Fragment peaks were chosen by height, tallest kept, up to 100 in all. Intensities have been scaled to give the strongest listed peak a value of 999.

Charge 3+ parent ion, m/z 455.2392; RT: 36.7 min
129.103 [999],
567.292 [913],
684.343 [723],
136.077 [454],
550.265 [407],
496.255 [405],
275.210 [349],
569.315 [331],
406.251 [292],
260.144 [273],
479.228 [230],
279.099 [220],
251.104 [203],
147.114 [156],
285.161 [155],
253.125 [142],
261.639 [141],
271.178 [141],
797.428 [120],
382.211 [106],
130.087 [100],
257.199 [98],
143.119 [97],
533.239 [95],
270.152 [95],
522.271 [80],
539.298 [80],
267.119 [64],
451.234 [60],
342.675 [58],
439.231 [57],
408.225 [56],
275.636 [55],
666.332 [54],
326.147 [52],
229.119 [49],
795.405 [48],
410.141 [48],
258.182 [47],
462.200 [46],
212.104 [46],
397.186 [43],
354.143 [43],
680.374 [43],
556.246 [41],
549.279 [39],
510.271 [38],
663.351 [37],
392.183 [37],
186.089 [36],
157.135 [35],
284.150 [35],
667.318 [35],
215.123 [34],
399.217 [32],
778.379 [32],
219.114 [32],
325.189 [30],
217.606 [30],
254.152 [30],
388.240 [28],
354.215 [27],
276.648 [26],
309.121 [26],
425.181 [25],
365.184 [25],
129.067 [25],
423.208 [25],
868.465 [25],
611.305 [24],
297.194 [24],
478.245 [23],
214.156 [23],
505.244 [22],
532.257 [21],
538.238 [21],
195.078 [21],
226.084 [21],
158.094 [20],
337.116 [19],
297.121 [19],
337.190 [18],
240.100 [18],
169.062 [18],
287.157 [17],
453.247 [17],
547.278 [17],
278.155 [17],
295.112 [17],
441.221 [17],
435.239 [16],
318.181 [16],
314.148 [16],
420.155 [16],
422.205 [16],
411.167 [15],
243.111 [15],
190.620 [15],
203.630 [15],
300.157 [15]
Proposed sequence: GIT(-h2o)QNALDYMKK
Estimated probability: 85%
Formula: C60H98N16O18S | Theoretical neutral mass: 1362.6966 Da | Precursor mass error: -0.6 ppm | Intensity explained: 82% | Backbone bonds with an ion: 9 of 11 | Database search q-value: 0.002 | Observed mass: 1362.696 Da
Matched peaks:
  129.103 y1-18
  567.292 b6
  684.343 y5
  136.077 imm(Y)
  550.265 b6-17
  496.255 b5
  275.210 y2
  569.315 y4
  406.251 y3
  260.144 internal MK
  479.228 b5-17
  279.099 internal DY
  251.104 internal DY-28
  147.114 y1
  285.161 y4(2+)
  797.428 y6
  382.211 b4
  130.087 y1-17
  257.199 y2-18
  143.119 a2
  539.298 a6
  267.119 internal YM-28
  342.675 y5(2+)
  439.231 internal IT(-h2o)QN
  666.332 y5-18
  326.147 internal T(-h2o)QN
  229.119 internal LD
  795.405 b8
  410.141 internal DYM
  258.182 y2-17
  212.104 internal T(-h2o)Q
  397.186 internal T(-h2o)QNA
  680.374 b7
  549.279 b6-18
  663.351 b7-17
  392.183 internal LDY
  186.089 internal NA
  667.318 y5-17
  399.217 y6(2+)
  778.379 b8-17
  325.189 internal IT(-h2o)Q
  254.152 b3
  388.240 y3-18
  354.215 a4
  276.648 y4-17(2+)
  365.184 b4-17
  423.208 internal YMK
  868.465 y7
  478.245 b5-18
  538.238 internal DYMK
  158.094 internal NA-28
  547.278 y9-17(2+)
  295.112 internal YM
  314.148 internal QNA
  243.111 internal QN
  203.630 y3(2+)
  300.157 internal ALD

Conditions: Proteins were cut into peptides with trypsin. Acquisition details: instrument Orbitrap Exploris 480, fragmentation HCD.